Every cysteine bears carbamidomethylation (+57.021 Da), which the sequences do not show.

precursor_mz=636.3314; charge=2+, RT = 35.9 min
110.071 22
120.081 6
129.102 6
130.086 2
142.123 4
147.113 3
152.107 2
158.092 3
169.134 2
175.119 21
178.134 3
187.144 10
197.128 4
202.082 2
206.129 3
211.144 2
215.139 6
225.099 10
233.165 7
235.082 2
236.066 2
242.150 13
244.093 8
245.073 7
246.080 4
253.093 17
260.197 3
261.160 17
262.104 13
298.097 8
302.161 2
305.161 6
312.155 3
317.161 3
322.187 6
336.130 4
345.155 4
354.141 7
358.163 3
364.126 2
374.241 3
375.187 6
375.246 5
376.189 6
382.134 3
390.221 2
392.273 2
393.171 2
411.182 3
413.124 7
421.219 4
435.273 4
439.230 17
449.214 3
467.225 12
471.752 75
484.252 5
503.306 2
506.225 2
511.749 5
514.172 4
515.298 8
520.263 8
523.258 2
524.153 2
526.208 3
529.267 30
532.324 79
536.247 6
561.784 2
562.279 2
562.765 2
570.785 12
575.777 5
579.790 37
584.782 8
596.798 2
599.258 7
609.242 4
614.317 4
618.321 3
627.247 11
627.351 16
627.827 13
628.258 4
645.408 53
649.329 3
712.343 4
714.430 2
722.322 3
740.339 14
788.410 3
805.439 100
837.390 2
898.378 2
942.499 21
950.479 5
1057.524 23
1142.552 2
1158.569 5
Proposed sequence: LTDHCLPLFR - confident
Elemental formula: C57H90N16O15S; Calculated mass: 1270.6492 Da; Explained intensity: 75%; Bonds covered: 9 of 9
Matched peaks: 175.119 = y1; 322.187 = y2; 435.273 = y3; 532.324 = y4; 645.408 = y5; 805.439 = y6; 942.499 = y7; 471.752 = y7²⁺; 1057.524 = y8; 529.267 = y8²⁺; 1158.569 = y9; 579.790 = y9²⁺; 215.139 = b2; 467.225 = b4; 740.339 = b6; 837.390 = b7; 950.479 = b8; 158.092 = y1-NH3; 305.161 = y2-NH3; 515.298 = y4-NH3; 788.410 = y6-NH3; 520.263 = y8-H2O²⁺; 570.785 = y9-H2O²⁺; 197.128 = b2-H2O; 312.155 = b3-H2O; 449.214 = b4-H2O; 609.242 = b5-H2O; 722.322 = b6-H2O; 187.144 = a2; 439.230 = a4; 712.343 = a6; 211.144 = int. LP; 225.099 = int. DH-CO; 233.165 = int. LF-CO; 253.093 = int. DH; 261.160 = int. LF; 298.097 = int. HC; 336.130 = int. TDH-H2O; 354.141 = int. TDH; 411.182 = int. HCL; 413.124 = int. DHC; 514.172 = int. TDHC; 526.208 = int. DHCL; 110.071 = immonium H; 120.081 = immonium F

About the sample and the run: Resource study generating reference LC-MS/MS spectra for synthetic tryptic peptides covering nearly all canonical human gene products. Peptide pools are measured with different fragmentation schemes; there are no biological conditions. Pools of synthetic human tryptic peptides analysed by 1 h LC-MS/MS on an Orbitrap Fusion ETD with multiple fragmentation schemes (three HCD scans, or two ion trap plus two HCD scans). Sample conditions: run type: standard. The spectra were recorded with HCD fragmentation. The sample consists of synthetic peptides.